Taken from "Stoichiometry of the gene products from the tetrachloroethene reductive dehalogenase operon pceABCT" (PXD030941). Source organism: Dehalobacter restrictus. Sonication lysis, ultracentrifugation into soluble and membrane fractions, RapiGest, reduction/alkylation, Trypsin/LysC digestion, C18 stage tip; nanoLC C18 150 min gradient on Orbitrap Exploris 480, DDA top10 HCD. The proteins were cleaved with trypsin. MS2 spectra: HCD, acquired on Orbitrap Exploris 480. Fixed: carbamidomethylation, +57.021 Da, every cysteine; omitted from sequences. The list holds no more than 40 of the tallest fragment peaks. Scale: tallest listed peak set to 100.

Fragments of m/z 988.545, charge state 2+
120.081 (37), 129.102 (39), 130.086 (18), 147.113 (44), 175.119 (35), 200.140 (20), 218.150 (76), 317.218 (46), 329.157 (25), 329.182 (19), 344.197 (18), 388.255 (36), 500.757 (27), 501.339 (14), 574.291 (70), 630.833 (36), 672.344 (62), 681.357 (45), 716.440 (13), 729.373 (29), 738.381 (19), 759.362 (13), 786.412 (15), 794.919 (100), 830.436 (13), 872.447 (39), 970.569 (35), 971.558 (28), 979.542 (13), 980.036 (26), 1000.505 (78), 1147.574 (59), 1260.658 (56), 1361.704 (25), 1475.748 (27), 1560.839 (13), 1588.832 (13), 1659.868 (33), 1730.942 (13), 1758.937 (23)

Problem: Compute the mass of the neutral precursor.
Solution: Taking the proton mass 1.00728 off the m/z and then multiplying by 2 gives 1975.075 Da.

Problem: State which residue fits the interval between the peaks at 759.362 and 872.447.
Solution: A residue mass of 113.084, that of leucine or isoleucine (L/I), matches the observed gap of 113.085.

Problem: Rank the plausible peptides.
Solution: RGDTLESIQFLTNLAVAK
Conf.: secure, 99%
Other contenders: none close

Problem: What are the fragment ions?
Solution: 120.081 imm. F | 129.102 y1-H2O | 130.086 y1-NH3 | 147.113 y1 | 200.140 y2-H2O | 218.150 y2 | 317.218 y3 | 329.157 b3 | 329.182 SIQ internal | 388.255 y4 | 500.757 b9²⁺ | 501.339 y5 | 574.291 b10²⁺ | 630.833 b11²⁺ | 681.357 b12²⁺ | 729.373 b13-H2O²⁺ | 738.381 b13²⁺ | 759.362 b7 | 786.412 b14-NH3²⁺ | 794.919 b14²⁺ | 830.436 b15²⁺ | 872.447 b8 | 979.542 prec-H2O²⁺ | 980.036 prec-NH3²⁺ | 1000.505 b9 | 1147.574 b10 | 1260.658 b11 | 1361.704 b12 | 1475.748 b13 | 1560.839 a14 | 1588.832 b14 | 1659.868 b15 | 1730.942 a16 | 1758.937 b16

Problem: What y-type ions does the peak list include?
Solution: y1, y2, y3, y4 and y5.

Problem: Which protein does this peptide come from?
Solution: RNA-binding protein KhpB (khpB, A0A857DMK8), residues 107 to 124.

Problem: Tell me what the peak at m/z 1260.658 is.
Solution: m/z 1260.658 is labelled b11, which refers to the first 11 residues (RGDTLESIQFL), charge 1+.

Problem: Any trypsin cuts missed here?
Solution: Cleavage was missed after R1, for a total of 1.